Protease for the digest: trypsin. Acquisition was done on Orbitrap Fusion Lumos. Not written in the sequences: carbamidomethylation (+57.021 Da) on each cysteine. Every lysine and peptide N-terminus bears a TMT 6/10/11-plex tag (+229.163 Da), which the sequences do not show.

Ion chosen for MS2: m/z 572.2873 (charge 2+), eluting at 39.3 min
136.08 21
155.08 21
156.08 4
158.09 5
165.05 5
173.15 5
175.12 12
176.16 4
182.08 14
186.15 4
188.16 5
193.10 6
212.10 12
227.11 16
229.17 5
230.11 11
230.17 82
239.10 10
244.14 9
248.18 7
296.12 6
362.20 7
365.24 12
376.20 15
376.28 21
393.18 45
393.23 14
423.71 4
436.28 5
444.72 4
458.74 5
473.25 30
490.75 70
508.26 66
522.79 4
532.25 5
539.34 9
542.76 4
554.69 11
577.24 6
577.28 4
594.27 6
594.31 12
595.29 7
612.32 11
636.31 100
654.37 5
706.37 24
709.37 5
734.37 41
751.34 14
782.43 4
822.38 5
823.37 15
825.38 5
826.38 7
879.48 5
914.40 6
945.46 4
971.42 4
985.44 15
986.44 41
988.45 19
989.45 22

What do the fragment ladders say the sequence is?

The precursor appears at m/z 572.2873 with charge 2+; its neutral mass is 1142.560 Da.

y ladder, starting at 19.018 for water plus a proton, read from the C-terminus:
y1 182.08: +163.06 = Y
y2 239.10: +57.02 = G
y3 296.12: +57.02 = G
y4 393.18: +97.06 = P
y6 636.31: +243.13 = a mass that would fit R + S
y7 751.34: +115.03 = D
Gap from the last y ion to MH+: 392.23 = Y with the terminal +229.16

Beginning at a proton (1.007), read the b ions from the N-terminus:
b1 393.23: +392.22 = Y with the terminal +229.16
b2 508.26: +115.03 = D
b3 595.29: +87.03 = S

The complement of y 393.18 lies 156.10 from b 595.29: R

So the match is YDSRPGGY, and its mass works out to 1142.556 Da.

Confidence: high, 99%
Annotation: 136.08: imm(Y) | 182.08: y1+ | 212.10: internal-PGG | 230.17: cleaved tag | 239.10: y2+ | 296.12: y3+ | 365.24: a1+ | 376.20: b4++ | 393.18: y4+ | 393.23: b1+ | 444.72: b6-NH3++ | 508.26: b2+ | 532.25: y5-NH3+ | 577.28: b3-H2O+ | 595.29: b3+ | 636.31: y6+ | 734.37: b4-NH3+ | 751.34: y7+ | 945.46: b7-NH3+